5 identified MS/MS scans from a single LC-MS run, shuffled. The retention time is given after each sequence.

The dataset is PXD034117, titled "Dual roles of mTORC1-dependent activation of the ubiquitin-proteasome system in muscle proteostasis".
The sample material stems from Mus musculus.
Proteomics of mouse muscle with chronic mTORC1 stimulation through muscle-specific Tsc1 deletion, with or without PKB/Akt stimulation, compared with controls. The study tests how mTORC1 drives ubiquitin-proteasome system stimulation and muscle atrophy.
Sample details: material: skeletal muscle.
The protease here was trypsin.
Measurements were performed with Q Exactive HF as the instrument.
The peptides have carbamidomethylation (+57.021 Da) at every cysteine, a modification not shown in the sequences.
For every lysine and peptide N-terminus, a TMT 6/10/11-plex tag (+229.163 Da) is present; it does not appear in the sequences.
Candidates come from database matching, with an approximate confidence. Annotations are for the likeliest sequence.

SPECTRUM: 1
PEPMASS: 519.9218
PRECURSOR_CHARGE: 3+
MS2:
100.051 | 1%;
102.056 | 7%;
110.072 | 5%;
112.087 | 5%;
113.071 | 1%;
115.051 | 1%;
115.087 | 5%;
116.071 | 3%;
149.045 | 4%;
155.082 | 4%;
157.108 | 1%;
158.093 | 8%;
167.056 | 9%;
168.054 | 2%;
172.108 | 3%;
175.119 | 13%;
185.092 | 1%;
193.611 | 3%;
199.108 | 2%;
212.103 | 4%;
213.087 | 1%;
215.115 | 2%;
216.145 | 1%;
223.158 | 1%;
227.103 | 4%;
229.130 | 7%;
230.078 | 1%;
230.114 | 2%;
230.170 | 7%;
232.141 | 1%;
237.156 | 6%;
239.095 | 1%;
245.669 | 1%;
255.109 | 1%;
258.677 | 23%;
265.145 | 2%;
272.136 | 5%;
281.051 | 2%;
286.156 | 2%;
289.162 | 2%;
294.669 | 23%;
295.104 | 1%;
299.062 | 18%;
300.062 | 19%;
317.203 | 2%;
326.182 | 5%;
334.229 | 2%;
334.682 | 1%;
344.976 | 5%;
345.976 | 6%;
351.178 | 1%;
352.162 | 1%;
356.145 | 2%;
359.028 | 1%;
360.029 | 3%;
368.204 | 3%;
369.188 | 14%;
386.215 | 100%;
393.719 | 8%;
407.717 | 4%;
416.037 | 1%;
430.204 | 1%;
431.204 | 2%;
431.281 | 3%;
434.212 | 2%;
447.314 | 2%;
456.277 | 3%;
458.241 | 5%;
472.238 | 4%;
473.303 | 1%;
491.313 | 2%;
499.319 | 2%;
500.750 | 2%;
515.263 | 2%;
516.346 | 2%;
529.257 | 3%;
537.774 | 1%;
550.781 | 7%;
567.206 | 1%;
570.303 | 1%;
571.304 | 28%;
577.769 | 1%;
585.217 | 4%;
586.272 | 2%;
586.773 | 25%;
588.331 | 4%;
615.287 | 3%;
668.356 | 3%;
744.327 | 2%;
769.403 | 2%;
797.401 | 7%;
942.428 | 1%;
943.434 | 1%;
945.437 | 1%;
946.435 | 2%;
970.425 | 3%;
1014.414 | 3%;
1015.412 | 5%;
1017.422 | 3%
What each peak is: 175.119 [y1 +R], 232.141 [y2 +G], 289.162 [y3 +G], 386.215 [y4 +P], 193.611 [y4(2+)], 615.287 [y7 +GGD], 744.327 [y8 +E], 970.425 [y10 +PE], 317.203 [b1 +S], 473.303 [b2 +R], 237.156 [b2(2+)], 588.331 [b3 +D], 294.669 [b3(2+)], 407.717 [b5(2+) +PE], 472.238 [b6(2+) +E], 500.750 [b7(2+) +G], 529.257 [b8(2+) +G], 586.773 [b9(2+) +D], 157.108 [y1-18], 158.093 [y1-17], 215.115 [y2-17], 272.136 [y3-17], 368.204 [y4-18], 369.188 [y4-17], 456.277 [b2-17], 571.304 [b3-17], 286.156 [b3-17(2+)], 668.356 [b4-17], 334.682 [b4-17(2+)], 797.401 [b5-17], 577.769 [b9-18(2+)], 115.051 [int. GG], 155.082 [int. PG], 185.092 [int. DP-28], 199.108 [int. PE-28], 212.103 [int. PGG], 213.087 [int. DP], 227.103 [int. PE], 230.078 [int. GGD], 356.145 [int. PEE], 585.217 [int. PEEGGD], 102.056 [imm(E)], 112.087 [imm(R-17)], 230.170 [tag ion]
Peptide: SRDPEEGGDPGGR, 0.99
tR = 14.0 min

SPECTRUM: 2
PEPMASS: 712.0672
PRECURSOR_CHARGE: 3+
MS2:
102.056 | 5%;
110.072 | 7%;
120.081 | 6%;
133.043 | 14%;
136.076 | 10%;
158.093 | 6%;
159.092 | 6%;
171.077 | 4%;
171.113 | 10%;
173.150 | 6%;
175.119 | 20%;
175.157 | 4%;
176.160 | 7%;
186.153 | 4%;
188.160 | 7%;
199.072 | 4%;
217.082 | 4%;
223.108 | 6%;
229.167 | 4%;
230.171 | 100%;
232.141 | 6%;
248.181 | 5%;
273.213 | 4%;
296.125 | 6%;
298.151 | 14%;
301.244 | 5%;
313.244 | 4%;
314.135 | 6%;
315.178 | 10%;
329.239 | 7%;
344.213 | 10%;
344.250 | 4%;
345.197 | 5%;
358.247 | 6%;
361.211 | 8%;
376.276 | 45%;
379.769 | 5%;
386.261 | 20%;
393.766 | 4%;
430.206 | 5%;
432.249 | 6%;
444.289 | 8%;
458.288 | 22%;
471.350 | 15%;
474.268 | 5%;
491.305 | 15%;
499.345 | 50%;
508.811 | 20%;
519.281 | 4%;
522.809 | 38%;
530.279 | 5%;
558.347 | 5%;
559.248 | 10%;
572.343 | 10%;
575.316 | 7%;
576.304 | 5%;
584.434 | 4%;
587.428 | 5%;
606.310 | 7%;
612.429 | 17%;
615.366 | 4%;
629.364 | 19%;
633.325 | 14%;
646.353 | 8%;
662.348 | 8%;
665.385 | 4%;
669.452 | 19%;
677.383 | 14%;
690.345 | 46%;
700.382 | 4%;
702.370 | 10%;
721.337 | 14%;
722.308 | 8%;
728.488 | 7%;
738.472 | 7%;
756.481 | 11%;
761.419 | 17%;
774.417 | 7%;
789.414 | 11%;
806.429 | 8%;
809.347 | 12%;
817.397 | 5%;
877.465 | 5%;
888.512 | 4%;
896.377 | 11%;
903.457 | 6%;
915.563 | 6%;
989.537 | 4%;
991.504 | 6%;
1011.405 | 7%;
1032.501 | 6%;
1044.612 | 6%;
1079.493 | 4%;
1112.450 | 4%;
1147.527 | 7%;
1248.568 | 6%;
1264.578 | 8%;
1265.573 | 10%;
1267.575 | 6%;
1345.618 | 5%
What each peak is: 376.276 [y1 +K], 491.305 [y2 +D], 677.383 [y3 +W], 806.429 [y4 +E], 877.465 [y5 +A], 991.504 [y6 +N], 587.428 [b1 +K], 358.247 [b2(2+) +Q], 393.766 [b3(2+) +A], 915.563 [b4 +E], 458.288 [b4(2+)], 1044.612 [b5 +E], 522.809 [b5(2+)], 572.343 [b6(2+) +V], 629.364 [b7(2+) +N], 102.056 [imm(E)], 159.092 [imm(W)], 230.171 [tag ion]
Peptide: KQAEEVNAEWDK, 0.99
tR = 40.2 min

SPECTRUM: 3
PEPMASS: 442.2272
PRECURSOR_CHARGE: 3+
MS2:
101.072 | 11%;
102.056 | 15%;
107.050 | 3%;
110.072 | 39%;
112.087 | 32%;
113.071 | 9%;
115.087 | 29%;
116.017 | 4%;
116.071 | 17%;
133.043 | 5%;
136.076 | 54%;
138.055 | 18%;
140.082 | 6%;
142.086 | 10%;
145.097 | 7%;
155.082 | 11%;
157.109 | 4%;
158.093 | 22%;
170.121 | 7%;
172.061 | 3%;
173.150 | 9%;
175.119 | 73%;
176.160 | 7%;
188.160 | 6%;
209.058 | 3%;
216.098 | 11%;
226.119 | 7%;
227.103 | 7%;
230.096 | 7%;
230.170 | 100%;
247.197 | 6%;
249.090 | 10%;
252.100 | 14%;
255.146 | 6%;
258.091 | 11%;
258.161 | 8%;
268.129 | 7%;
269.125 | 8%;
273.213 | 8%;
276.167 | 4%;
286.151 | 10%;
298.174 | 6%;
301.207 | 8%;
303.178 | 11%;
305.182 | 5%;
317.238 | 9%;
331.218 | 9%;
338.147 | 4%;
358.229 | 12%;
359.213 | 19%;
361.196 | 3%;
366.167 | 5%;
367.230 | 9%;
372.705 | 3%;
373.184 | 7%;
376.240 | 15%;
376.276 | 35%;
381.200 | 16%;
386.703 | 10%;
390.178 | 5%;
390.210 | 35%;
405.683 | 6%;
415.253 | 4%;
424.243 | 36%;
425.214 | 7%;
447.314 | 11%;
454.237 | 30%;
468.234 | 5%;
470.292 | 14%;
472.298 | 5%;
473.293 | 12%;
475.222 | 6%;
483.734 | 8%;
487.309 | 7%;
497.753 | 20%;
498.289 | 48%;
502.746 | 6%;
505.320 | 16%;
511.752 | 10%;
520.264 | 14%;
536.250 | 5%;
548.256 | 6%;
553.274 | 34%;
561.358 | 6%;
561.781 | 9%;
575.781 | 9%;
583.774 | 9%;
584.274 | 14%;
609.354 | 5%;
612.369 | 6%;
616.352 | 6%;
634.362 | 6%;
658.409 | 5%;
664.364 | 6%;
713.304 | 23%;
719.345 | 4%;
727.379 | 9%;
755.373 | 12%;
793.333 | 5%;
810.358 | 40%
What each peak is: 175.119 [y1 +R], 303.178 [y2 +Q], 390.210 [y3 +S], 553.274 [y4 +Y], 713.304 [y5 +C], 810.358 [y6 +P], 405.683 [y6(2+)], 483.734 [y7(2+) +R], 359.213 [b1 +E], 258.161 [b2(2+) +R], 612.369 [b3 +P], 386.703 [b4(2+) +C], 468.234 [b5(2+) +Y], 511.752 [b6(2+) +S], 575.781 [b7(2+) +Q], 157.109 [y1-18], 158.093 [y1-17], 286.151 [y2-17], 373.184 [y3-17], 536.250 [y4-17], 793.333 [y6-17], 475.222 [y7-17(2+)], 498.289 [b2-17], 298.174 [b3-17(2+)], 755.373 [b4-17], 502.746 [b6-18(2+)], 331.218 [a1], 101.072 [imm(Q)], 102.056 [imm(E)], 112.087 [imm(R-17)], 133.043 [imm(C(cam))], 136.076 [imm(Y)], 230.170 [tag ion]
Peptide: ERPCYSQR, 0.99
tR = 19.4 min

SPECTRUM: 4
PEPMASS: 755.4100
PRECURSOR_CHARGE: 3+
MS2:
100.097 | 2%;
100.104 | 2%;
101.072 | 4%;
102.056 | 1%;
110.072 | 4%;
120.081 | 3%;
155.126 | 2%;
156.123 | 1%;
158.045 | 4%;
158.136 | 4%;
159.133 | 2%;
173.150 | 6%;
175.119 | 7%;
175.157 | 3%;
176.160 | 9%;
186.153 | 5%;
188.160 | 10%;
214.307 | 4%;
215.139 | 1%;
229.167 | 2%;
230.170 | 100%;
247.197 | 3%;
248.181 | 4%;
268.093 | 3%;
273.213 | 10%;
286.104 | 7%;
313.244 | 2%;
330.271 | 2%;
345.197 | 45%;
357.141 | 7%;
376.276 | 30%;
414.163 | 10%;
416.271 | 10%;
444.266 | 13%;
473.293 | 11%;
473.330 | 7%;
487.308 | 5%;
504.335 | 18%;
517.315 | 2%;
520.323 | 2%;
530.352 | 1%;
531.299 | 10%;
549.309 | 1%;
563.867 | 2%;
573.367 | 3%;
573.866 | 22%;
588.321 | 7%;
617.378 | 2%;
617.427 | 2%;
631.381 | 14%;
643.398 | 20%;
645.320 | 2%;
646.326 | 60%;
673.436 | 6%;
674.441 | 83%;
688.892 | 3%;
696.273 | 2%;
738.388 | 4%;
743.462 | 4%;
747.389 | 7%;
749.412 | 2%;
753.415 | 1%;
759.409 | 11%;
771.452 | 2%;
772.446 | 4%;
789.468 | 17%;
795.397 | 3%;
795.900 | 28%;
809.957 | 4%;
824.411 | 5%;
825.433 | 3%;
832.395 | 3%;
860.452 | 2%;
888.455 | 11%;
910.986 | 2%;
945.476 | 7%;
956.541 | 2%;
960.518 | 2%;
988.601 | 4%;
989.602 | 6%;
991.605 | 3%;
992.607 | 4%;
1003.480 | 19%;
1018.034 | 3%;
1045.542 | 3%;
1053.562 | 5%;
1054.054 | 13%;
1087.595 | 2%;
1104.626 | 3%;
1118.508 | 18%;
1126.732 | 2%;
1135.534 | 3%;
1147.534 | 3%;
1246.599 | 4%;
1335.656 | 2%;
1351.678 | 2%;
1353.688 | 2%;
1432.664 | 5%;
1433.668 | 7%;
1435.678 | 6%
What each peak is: 376.276 [y1 +K], 504.335 [y2 +Q], 674.441 [y4 +GI], 789.468 [y5 +D], 573.866 [y6(2+) +K], 631.381 [y7(2+) +D], 688.892 [y8(2+) +D], 753.415 [y9(2+) +E], 809.957 [y10(2+) +I], 910.986 [y12(2+) +SD], 960.518 [y13(2+) +V], 345.197 [b1 +D], 444.266 [b2 +V], 531.299 [b3 +S], 646.326 [b4 +D], 759.409 [b5 +I], 888.455 [b6 +E], 1003.480 [b7 +D], 1118.508 [b8 +D], 738.388 [b9(2+) +K], 795.900 [b10(2+) +D], 824.411 [b11(2+) +G], 487.308 [y2-17], 771.452 [y5-18], 772.446 [y5-17], 416.271 [a2], 860.452 [a6], 749.412 [precursor-18(3+)], 473.293 [int. DK], 588.321 [int. DDK], 643.398 [int. KDGI], 101.072 [imm(Q)], 102.056 [imm(E)], 230.170 [tag ion]
Peptide: DVSDIEDDKDGIQK, 0.90
tR = 46.6 min

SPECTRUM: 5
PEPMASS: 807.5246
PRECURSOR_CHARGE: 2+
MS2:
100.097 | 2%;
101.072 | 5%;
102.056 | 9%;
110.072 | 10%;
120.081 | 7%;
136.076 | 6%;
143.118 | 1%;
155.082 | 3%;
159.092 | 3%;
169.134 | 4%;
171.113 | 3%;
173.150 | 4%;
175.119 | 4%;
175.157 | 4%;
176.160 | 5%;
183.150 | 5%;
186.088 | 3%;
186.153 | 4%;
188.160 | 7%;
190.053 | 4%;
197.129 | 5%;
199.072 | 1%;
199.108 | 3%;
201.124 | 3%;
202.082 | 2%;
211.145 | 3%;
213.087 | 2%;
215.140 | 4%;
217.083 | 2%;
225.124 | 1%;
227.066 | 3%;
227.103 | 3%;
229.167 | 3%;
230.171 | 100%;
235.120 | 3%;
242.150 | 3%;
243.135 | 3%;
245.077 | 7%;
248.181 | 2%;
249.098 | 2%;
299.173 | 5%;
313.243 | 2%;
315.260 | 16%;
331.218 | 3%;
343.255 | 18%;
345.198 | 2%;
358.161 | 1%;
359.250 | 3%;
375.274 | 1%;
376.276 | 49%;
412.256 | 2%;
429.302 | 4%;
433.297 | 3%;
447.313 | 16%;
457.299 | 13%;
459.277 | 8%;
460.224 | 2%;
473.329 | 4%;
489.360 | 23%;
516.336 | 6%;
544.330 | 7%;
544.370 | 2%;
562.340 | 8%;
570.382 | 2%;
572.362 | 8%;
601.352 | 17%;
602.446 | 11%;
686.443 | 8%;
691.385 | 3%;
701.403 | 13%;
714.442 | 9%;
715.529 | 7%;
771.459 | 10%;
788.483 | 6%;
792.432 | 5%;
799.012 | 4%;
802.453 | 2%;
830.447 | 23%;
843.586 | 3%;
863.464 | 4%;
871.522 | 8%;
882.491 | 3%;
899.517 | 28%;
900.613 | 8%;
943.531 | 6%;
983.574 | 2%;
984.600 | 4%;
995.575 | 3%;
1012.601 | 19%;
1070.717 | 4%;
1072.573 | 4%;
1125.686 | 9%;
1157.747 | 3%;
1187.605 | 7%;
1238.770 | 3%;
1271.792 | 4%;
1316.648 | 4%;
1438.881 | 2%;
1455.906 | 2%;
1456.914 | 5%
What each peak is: 376.276 [y1 +K], 489.360 [y2 +L], 602.446 [y3 +I], 715.529 [y4 +L], 843.586 [y5 +Q], 900.613 [y6 +G], 1070.717 [y8 +GL], 1157.747 [y9 +S], 1271.792 [y10 +N], 343.255 [b1 +L], 457.299 [b2 +N], 544.330 [b3 +S], 601.352 [b4 +G], 714.442 [b5 +L], 771.459 [b6 +G], 899.517 [b7 +Q], 1012.601 [b8 +L], 1125.686 [b9 +I], 1238.770 [b10 +L], 359.250 [y1-17], 882.491 [b7-17], 995.575 [b8-17], 315.260 [a1], 429.302 [a2], 516.336 [a3], 686.443 [a5], 871.522 [a7], 984.600 [a8], 799.012 [precursor-17(2+)], 143.118 [int. GL-28], 171.113 [int. GL], 186.088 [int. GQ], 202.082 [int. NS], 242.150 [int. QL], 299.173 [int. LGQ], 412.256 [int. LGQL], 101.072 [imm(Q)], 230.171 [tag ion]
Peptide: LNSGLGQLILK, 0.99
Probable co-eluting peptide: TQLEELEDELQATEDAK, 3+, precursor 807.42. Ions: 447.313 [y2], 459.277 [b2], 562.340 [y3], 572.362 [b3], 691.385 [y4], 701.403 [b4], 792.432 [y5], 830.447 [b5], 863.464 [y6], 943.531 [b6], 1072.573 [b7], 1187.605 [b8], 1316.648 [b9]
tR = 82.5 min